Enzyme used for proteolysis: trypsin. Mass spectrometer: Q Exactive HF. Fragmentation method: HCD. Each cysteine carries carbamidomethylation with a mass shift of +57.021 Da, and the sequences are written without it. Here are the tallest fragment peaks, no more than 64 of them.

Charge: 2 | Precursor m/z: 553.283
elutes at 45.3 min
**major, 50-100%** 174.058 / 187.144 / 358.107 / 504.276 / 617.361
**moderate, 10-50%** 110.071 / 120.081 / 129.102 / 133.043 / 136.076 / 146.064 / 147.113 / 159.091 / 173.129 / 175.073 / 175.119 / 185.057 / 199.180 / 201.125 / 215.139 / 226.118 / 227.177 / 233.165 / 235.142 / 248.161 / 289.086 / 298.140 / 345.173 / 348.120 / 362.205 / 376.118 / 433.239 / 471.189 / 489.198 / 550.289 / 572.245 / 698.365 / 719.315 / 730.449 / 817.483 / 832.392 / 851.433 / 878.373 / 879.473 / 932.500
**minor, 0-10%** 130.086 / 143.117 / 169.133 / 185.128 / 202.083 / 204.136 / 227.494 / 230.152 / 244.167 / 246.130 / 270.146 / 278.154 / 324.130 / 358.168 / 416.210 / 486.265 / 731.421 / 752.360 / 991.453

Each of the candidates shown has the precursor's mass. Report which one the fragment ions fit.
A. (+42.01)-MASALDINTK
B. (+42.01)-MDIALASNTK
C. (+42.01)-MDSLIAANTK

Choice C ((+42.01)-MDSLIAANTK).

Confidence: 99%
Peak labels: 129.102 = y1-18; 130.086 = y1-17; 146.064 = a1; 147.113 = y1; 173.129 = int SL-28; 174.058 = b1; 185.128 = int IA; 199.180 = int LI-28; 201.125 = int SL; 227.177 = int LI; 230.152 = y2-18; 248.161 = y2; 289.086 = b2; 345.173 = y3-17; 348.120 = a3; 358.107 = b3-18; 362.205 = y3; 376.118 = b3; 416.210 = y4-17; 433.239 = y4; 471.189 = b4-18; 486.265 = y5-18; 489.198 = b4; 504.276 = y5; 617.361 = y6; 730.449 = y7; 817.483 = y8; 932.500 = y9